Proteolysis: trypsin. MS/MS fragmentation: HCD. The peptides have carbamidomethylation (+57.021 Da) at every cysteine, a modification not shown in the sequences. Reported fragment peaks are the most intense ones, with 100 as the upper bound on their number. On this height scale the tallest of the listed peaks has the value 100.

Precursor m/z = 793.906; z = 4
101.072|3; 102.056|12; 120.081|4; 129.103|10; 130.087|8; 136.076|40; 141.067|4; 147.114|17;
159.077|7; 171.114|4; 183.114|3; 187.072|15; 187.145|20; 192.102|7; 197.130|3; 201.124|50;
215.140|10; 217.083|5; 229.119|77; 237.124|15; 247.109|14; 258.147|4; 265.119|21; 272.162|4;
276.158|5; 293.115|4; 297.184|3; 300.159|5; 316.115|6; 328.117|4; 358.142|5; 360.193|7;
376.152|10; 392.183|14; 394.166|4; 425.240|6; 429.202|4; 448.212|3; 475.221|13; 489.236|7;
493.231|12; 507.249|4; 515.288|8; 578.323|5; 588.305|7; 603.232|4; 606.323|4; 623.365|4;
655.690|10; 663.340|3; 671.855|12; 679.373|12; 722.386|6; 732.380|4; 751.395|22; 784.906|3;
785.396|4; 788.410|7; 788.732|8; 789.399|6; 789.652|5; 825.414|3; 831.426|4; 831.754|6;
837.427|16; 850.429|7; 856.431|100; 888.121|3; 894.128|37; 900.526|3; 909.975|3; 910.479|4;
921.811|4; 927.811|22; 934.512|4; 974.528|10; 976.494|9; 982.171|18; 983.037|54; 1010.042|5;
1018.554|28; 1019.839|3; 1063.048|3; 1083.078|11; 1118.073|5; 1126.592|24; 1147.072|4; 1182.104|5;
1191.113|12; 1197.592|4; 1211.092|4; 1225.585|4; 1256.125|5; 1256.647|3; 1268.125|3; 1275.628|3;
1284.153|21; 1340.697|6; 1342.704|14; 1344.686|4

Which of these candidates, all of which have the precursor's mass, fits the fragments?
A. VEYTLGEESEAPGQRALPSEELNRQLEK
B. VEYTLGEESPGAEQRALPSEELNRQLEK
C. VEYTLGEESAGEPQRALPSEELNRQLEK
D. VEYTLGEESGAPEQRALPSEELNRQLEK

Choice A (VEYTLGEESEAPGQRALPSEELNRQLEK). Matches (b and y ions) = 28 for A, 23 for B, 23 for C and 23 for D.

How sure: confident, 99%
Matched peaks:
* 147.114 = y1
* 276.158 = y2
* 900.526 = y7
* 515.288 = y8^2
* 1342.704 = y11
* 671.855 = y11^2
* 934.512 = y16^2
* 983.037 = y17^2
* 655.690 = y17^3
* 1018.554 = y18^2
* 679.373 = y18^3
* 1083.078 = y19^2
* 722.386 = y19^3
* 1126.592 = y20^2
* 751.395 = y20^3
* 1191.113 = y21^2
* 837.427 = y22^3
* 1284.153 = y23^2
* 856.431 = y23^3
* 1340.697 = y24^2
* 894.128 = y24^3
* 927.811 = y25^3
* 982.171 = y26^3
* 229.119 = b2
* 392.183 = b3
* 493.231 = b4
* 606.323 = b5
* 663.340 = b6
* 129.103 = y1-H2O
* 130.087 = y1-NH3
* 258.147 = y2-H2O
* 974.528 = y17-NH3^2
* 1010.042 = y18-NH3^2
* 1118.073 = y20-NH3^2
* 1182.104 = y21-H2O^2
* 1275.628 = y23-NH3^2
* 475.221 = b4-H2O
* 588.305 = b5-H2O
* 201.124 = a2
* 578.323 = a5
* 789.399 = p-H2O^4
* 789.652 = p-NH3^4
* 159.077 = internal GE-CO
* 171.114 = internal LG
* 187.072 = internal GE
* 187.145 = internal TL-CO
* 197.130 = internal TL-H2O
* 215.140 = internal TL
* 217.083 = internal ES
* 237.124 = internal YT-CO
* 247.109 = internal YT-H2O
* 265.119 = internal YT
* 272.162 = internal TLG
* 293.115 = internal EY
* 300.159 = internal LGE
* 316.115 = internal GEE
* 376.152 = internal EYT-H2O
* 394.166 = internal EYT
* 429.202 = internal LGEE
* 507.249 = internal EYTL
* 623.365 = internal PGQRAL
* 101.072 = immonium Q
* 102.056 = immonium E
* 136.076 = immonium Y